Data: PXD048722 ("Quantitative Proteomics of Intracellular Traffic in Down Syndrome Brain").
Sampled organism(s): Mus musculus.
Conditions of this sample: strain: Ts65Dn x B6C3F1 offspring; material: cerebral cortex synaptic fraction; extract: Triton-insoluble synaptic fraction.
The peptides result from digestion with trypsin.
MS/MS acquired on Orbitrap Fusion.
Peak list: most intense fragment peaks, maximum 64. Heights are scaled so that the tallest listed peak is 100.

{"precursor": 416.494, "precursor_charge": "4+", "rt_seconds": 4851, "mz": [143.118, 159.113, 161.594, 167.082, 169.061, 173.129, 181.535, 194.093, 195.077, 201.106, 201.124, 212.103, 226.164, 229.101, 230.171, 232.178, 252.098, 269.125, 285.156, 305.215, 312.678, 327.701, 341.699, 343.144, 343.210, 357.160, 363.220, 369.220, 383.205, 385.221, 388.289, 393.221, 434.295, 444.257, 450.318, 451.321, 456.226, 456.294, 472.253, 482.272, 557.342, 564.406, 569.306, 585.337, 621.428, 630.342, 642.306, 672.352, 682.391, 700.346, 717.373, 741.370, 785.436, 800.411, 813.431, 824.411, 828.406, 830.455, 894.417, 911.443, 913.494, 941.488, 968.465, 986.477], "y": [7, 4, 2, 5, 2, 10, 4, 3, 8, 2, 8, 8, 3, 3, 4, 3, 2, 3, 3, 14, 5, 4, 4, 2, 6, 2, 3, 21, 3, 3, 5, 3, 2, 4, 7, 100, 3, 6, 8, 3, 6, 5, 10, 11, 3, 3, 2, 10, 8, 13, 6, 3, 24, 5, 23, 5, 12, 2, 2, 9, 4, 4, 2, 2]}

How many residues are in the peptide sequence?
Number of residues: 12.

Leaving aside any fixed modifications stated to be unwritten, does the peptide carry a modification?
Yes. Reportable: a TMTpro tag on K12.

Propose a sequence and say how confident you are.
ISVREPMQTGIK[TMTpro] (confident)

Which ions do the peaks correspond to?
173.129 → a2
201.106 → int. PM-28
201.124 → b2
226.164 → y1(2+)
229.101 → int. PM
305.215 → intact tag
341.699 → b6(2+)
343.210 → int. SVR
357.160 → int. PMQ
383.205 → int. REP
385.221 → int. VRE
434.295 → y1-17
451.321 → y1
456.294 → b4
472.253 → int. SVRE
482.272 → int. VREP
557.342 → a5
564.406 → y2
585.337 → b5
621.428 → y3
682.391 → b6
785.436 → a7
813.431 → b7
913.494 → a8
941.488 → b8